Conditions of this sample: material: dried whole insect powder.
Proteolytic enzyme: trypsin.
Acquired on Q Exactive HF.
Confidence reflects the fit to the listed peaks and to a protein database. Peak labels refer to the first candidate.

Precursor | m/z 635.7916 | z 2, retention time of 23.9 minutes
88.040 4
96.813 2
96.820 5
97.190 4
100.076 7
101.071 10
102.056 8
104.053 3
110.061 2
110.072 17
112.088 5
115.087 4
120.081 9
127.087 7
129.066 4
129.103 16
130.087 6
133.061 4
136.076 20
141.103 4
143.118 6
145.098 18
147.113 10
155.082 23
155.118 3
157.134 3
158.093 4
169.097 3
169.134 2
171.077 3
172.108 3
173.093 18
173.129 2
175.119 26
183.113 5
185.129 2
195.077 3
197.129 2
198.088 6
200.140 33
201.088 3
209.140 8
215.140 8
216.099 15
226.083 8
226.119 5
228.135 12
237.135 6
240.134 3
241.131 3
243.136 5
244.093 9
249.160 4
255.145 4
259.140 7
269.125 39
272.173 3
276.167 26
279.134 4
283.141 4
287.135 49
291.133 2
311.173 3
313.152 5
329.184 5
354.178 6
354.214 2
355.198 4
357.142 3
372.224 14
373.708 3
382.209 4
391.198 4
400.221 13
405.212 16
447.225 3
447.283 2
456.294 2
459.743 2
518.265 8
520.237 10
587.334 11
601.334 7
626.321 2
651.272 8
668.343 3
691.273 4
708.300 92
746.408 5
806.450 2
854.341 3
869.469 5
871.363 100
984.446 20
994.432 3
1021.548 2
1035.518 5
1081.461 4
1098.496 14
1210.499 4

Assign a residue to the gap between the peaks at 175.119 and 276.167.
The peaks are 101.048 apart, matching threonine (T) with residue mass 101.048.

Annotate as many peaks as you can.
y1	175.119
y2	276.167
y3	405.212
y4	520.237
y5	651.272
y6	708.300
y7	871.363
y8	984.446
y9	1098.496
b2	173.093
b3	287.135
b4	400.221
y1-NH3	158.093
y6-NH3	691.273
y7-NH3	854.341
y9-NH3	1081.461
b2-H2O	155.082
b3-H2O	269.125
b4-H2O	382.209
a2	145.098
a3	259.140
a4	372.224
int. TN-H2O	198.088
int. NL-CO	200.140
int. TN	216.099
int. NL	228.135
int. TNL-H2O	311.173
int. TNL	329.184
int. NLY	391.198
imm D	88.040
imm E	102.056
imm M	104.053
imm R-NH3	112.088
imm Y	136.076

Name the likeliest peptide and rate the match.
ATNLYGMDETR - confident